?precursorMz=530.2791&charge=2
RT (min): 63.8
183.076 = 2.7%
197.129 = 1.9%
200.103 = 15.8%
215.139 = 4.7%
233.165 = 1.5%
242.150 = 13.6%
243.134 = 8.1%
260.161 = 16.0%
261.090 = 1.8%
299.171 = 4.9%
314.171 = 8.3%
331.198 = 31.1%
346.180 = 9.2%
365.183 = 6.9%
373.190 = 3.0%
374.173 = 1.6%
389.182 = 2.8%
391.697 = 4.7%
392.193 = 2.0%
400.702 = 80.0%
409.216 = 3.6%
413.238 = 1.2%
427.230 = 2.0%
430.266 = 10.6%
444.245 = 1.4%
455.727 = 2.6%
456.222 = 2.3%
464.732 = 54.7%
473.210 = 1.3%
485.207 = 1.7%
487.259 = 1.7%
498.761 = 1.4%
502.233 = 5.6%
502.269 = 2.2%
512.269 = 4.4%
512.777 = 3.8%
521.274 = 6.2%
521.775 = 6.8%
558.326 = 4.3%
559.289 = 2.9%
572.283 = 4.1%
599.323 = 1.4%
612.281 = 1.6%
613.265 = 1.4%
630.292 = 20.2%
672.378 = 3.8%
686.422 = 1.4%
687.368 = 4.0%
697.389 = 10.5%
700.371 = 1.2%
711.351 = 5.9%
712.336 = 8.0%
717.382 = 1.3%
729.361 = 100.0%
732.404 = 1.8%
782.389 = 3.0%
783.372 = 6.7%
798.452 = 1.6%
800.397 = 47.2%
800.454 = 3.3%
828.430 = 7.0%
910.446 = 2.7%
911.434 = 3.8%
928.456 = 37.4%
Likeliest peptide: QLMEQVAQL (confidence 0.99)
Mods: none; Chemical formula: C45H78N12O15S; Calculated mass: 1058.5430 Da; Backbone bonds with an ion: 7 of 8; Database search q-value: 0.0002; From protein: Dynactin subunit 1 (DCTN1, Q14203); Location: 1184-1192; Species: Homo sapiens; Measured neutral mass: 1058.544 Da; Order taken from the database: Q1-L2
Fragment assignments: int(AQ) at 200.103, b(2) at 242.150, y(2)-NH3 at 243.134, y(2) at 260.161, int(ME) at 261.090, int(QVA) at 299.171, y(3)-NH3 at 314.171, y(3) at 331.198, b(3) at 373.190, int(LME) at 374.173, y(4)-NH3 at 413.238, int(QVAQ) at 427.230, y(4) at 430.266, b(4)-NH3 at 485.207, b(4) at 502.233, parent-H2O(2+) at 521.274, parent-H2O(2+) iso1 at 521.775, y(5) at 558.326, b(5)-H2O at 612.281, b(5)-NH3 at 613.265, b(5) at 630.292, y(6) at 687.368, b(6)-H2O at 711.351, b(6)-NH3 at 712.336, b(6) at 729.361, b(7)-H2O at 782.389, b(7)-NH3 at 783.372, b(7) at 800.397, b(8)-H2O at 910.446, b(8)-NH3 at 911.434, b(8) at 928.456

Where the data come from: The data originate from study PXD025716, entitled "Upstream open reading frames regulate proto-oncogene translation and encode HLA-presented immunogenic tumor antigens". Sample from Homo sapiens. Recorded for this sample: material: CD34-enriched hematopoietic progenitor cells from mobilized blood; clinical group: benign (no hematological malignancy); extract: HLA class I peptides (W6/32 immunoaffinity); method: nano-LC-MS/MS, Orbitrap Fusion Lumos, CID, positive. The peptides under study were measured in the absence of a protease digestion step. The experiment used CID for fragmentation.